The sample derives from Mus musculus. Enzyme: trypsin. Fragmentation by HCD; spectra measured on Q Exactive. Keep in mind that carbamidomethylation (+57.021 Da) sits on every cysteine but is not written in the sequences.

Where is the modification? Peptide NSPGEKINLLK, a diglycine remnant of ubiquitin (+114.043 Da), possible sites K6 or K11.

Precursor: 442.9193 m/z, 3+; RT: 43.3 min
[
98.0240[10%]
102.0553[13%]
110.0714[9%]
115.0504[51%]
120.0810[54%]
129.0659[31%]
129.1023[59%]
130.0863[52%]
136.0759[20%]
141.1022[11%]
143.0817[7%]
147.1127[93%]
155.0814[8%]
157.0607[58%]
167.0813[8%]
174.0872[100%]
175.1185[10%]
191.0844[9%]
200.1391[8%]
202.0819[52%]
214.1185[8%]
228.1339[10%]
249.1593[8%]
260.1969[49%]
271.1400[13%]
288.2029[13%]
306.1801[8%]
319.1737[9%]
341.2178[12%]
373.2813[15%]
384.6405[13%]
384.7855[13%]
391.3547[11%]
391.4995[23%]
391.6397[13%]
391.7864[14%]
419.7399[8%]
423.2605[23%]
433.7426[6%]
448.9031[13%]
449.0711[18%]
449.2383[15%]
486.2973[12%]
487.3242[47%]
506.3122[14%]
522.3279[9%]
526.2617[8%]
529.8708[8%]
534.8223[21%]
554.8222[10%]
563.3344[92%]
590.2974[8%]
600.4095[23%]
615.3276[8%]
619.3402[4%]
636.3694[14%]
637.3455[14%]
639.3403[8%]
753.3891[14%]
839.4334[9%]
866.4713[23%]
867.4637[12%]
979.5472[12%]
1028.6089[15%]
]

The signal assigned to y1+ at 147.1127, y2+ at 260.1969 and y5+ at 600.4095 is compatible with K6 and not with K11. Site assignment: K6 (NSPGEK[GG]INLLK).

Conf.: near certain
Matched peaks:
102.0553	imm(E)
129.1023	y1-H2O+
130.0863	y1-NH3+
147.1127	y1+
155.0814	internal PG
174.0872	a2+
200.1391	internal IN-CO
202.0819	b2+
228.1339	internal IN
260.1969	y2+
271.1400	a3+
341.2178	internal INL
373.2813	y3+
486.2973	y7++
487.3242	y4+
526.2617	internal PGEK[GG]
554.8222	y9-NH3++
563.3344	y9++
600.4095	y5+
753.3891	internal PGEK[GG]IN
1028.6089	y8+